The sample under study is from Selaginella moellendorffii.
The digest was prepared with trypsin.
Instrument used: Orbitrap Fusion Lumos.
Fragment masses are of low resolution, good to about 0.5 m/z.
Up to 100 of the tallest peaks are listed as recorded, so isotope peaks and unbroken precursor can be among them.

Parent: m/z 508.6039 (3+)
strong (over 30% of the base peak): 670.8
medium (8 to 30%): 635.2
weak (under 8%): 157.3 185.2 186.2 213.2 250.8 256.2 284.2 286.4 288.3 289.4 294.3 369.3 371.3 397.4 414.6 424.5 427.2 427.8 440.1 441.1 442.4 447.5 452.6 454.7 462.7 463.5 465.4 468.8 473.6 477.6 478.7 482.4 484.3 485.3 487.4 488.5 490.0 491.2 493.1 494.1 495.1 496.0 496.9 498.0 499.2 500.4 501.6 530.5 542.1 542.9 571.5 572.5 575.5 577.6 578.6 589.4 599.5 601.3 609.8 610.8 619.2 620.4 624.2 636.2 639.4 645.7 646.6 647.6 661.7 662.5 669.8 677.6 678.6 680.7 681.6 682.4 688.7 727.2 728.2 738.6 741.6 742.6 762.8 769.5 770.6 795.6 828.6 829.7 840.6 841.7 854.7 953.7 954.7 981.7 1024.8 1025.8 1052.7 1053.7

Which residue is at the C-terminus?
Arginine [R].

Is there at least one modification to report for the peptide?
Nope.

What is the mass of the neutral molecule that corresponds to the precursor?
Neutral mass = 3 × (m/z − 1.00728) = 1522.790 Da.

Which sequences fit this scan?
ALADAGFHAVAPDLR 99%

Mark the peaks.
* 288.3 = y2
* 500.4 = y4
* 542.1 = y10++
* 577.6 = y11++
* 635.2 = y12++
* 670.8 = y13++
* 485.3 = y14+++
* 185.2 = b2

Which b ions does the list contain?
b2.

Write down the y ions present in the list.
y2, y4, y10, y11, y12, y13 and y14.